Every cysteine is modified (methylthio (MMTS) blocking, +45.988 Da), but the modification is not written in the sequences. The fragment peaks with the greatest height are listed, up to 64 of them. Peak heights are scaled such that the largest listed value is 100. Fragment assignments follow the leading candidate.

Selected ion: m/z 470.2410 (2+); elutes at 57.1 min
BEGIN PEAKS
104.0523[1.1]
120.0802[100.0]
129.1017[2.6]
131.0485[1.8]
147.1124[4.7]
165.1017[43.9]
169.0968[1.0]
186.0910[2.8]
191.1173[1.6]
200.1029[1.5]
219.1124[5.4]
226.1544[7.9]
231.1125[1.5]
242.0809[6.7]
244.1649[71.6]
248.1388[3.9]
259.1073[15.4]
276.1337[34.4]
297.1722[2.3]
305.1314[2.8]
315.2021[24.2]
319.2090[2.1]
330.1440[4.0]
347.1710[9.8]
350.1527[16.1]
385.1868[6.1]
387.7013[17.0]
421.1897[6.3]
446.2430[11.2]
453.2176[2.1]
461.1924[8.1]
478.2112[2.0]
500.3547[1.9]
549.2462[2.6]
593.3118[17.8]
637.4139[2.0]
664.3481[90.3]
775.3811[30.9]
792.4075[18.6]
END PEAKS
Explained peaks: 120.08 [immonium F], 664.35 [y6], 244.16 [y2], 276.13 [b2], 775.38 [y7-NH3], 315.20 [y3], 792.41 [y7], 593.31 [y5], 350.15 [int AFM], 259.11 [b2-NH3], 446.24 [y4], 347.17 [b3], 226.15 [y2-H2O], 421.19 [int AFMA], 219.11 [int AF], 147.11 [y1], 330.14 [b3-NH3], 248.14 [a2], 129.10 [y1-H2O], 478.21 [int QAFM], 191.12 [int AF-CO], 200.10 [int QA], 104.05 [immonium M], 169.10 [int AP]
Candidates:
  FQAFMAPK	99%
Elemental formula: C45H66N10O10S | Theoretical neutral mass: 938.4684 Da | Intensity explained: 82% | Cleavages seen: 7 of 7 | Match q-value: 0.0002

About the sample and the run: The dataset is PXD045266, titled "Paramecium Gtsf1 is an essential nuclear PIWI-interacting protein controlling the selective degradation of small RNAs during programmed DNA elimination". Material from Paramecium triaurelia was analysed. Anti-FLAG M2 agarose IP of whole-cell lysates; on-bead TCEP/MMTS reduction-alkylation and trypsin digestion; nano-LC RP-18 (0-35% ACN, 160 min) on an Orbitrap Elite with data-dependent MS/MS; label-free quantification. The enzyme used for digestion was trypsin. The instrument used was LTQ Orbitrap Elite.